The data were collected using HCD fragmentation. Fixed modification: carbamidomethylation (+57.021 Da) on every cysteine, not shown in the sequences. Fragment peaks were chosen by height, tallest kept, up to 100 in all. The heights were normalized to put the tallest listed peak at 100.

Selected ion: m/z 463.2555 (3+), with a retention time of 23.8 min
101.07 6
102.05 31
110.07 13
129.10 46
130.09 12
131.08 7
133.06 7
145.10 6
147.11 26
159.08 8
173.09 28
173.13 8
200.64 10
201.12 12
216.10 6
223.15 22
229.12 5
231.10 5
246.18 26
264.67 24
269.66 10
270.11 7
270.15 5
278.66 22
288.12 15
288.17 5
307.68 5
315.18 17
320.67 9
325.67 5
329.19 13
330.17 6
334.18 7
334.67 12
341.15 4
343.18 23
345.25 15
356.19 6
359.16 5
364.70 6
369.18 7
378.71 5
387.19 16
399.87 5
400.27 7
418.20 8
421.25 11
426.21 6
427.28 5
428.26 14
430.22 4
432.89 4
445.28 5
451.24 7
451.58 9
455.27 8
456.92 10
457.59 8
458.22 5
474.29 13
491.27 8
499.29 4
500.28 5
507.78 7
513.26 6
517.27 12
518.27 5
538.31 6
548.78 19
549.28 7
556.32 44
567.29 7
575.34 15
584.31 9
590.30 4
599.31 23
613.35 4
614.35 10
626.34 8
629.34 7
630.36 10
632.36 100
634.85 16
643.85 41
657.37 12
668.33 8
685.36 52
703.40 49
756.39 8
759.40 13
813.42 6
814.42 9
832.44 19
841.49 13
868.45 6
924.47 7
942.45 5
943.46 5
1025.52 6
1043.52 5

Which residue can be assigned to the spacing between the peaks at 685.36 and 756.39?
A gap of 71.03 fits alanine (A), residue mass 71.04.

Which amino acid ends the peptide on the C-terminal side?
Lysine [K].

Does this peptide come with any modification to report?
No, none.

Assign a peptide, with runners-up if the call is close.
TGRIQEAGTEVVK, 99%

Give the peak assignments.
- y1+ +K, 147.11
- y2+ +V, 246.18
- y3+ +V, 345.25
- y3++, 173.13
- y4+ +E, 474.29
- y5+ +T, 575.34
- y5++, 288.17
- y6+ +G, 632.36
- y7+ +A, 703.40
- y8+ +E, 832.44
- y12++, 643.85
- b2+ +TG, 159.08
- b3+ +R, 315.18
- b4+ +I, 428.26
- b5+ +Q, 556.32
- b5++, 278.66
- b6+ +E, 685.36
- b6++, 343.18
- b7+ +A, 756.39
- b8+ +G, 813.42
- b10+ +TE, 1043.52
- y1-H2O+, 129.10
- y1-NH3+, 130.09
- y6-H2O+, 614.35
- y6-H2O++, 307.68
- y8-H2O+, 814.42
- y12-H2O++, 634.85
- b5-H2O+, 538.31
- b5-H2O++, 269.66
- b5-NH3++, 270.15
- b6-NH3+, 668.33
- b6-H2O++, 334.18
- b6-NH3++, 334.67
- a2+, 131.08
- a4+, 400.27
- a6+, 657.37
- internal-EV-CO, 201.12
- internal-EV, 229.12
- internal-TE, 231.10
- internal-GTE-H2O, 270.11
- internal-GTE, 288.12
- internal-TEV, 330.17
- internal-GTEV, 387.19
- internal-GRIQ, 455.27
- immonium Q, 101.07
- immonium E, 102.05